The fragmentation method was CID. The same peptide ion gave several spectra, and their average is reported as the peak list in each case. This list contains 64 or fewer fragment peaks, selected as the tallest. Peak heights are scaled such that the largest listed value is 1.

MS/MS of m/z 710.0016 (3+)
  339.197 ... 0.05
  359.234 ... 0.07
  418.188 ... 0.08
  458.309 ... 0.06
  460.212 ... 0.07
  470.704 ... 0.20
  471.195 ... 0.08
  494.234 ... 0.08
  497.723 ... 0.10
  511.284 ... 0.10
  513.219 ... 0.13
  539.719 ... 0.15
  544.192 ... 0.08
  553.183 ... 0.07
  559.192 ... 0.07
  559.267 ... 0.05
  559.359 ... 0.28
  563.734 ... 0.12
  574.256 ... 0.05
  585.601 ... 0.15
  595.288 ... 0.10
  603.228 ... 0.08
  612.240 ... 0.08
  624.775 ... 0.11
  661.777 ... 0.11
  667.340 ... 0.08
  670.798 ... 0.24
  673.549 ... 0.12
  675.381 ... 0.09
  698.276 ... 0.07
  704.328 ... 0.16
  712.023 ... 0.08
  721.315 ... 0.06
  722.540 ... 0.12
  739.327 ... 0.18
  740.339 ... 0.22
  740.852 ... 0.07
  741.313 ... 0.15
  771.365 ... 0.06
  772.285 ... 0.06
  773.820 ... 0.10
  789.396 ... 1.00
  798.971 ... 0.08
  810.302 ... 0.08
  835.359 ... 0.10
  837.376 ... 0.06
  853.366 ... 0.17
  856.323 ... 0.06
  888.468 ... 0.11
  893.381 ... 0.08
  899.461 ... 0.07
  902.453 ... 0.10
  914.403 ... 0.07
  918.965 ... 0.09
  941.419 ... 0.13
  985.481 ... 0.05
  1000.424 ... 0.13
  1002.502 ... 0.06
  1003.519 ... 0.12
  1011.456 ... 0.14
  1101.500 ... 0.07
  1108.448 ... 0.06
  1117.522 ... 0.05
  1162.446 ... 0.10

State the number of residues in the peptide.
The peptide has 20 residues.

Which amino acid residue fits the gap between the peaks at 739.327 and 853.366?
The match is asparagine (N): gap 114.039, residue mass 114.043.

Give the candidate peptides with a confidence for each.
HQLDGSTNSADNVDDTVIAR, very high

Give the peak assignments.
y3 359.23; b8-H2O++ 418.19; y4 458.31; b9++ 470.70; b4 494.23; b10-NH3++ 497.72; y10++ 559.27; y5 559.36; b11++ 563.73; b12-NH3++ 612.24; b13-NH3++ 661.78; precursor-NH3+++ 704.33; b7-H2O 721.32; b7 739.33; y7-H2O 771.37; y7 789.40; b8-H2O 835.36; b8 853.37; y8 888.47; y9-NH3 985.48; y9 1002.50; b10 1011.46; b11-H2O 1108.45; y10 1117.52

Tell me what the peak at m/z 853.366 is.
Identity of m/z 853.366: b8 - the first 8 residues (HQLDGSTN), charge 1+.